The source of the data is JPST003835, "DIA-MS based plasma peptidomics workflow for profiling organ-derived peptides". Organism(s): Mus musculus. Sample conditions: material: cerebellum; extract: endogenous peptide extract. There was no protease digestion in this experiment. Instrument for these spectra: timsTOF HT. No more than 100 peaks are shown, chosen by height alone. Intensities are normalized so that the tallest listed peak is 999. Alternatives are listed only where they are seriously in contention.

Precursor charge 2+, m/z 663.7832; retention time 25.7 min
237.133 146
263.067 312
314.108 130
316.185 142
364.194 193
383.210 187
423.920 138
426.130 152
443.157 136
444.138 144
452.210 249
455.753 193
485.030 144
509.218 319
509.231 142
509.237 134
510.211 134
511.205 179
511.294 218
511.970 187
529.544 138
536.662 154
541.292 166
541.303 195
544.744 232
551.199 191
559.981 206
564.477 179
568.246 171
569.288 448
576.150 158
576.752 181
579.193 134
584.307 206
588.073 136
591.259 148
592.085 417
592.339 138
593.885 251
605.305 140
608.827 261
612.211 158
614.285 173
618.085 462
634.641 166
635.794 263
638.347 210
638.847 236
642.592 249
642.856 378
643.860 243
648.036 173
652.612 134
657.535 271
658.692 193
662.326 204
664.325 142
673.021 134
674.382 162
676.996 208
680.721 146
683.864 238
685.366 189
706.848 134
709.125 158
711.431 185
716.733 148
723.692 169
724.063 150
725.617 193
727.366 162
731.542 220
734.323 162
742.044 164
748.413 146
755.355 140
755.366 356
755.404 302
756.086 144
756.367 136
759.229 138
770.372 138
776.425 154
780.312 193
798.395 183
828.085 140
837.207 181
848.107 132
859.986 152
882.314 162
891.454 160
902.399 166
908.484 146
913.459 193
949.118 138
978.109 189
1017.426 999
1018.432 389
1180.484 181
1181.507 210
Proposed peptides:
* RPEWWM[Oxidation]DYQ [probable, 90%]
Modifications: oxidation on M6
Theoretical neutral mass: 1325.5499 Da
Error: +1.5 ppm
Share of listed intensity explained: 18%
Bond coverage: 6 of 8
Source protein: Proenkephalin-A (Penk, P22005)
Residues: 220-228
Taxon: Mus musculus
Interpreted peaks:
237.133 b2-NH3
383.210 b3
509.218 b7 2+
541.292 a4
569.288 b4
727.366 a5
755.366 b5
756.367 b5 isotope
902.399 b6
1017.426 b7
1018.432 b7 isotope
1180.484 b8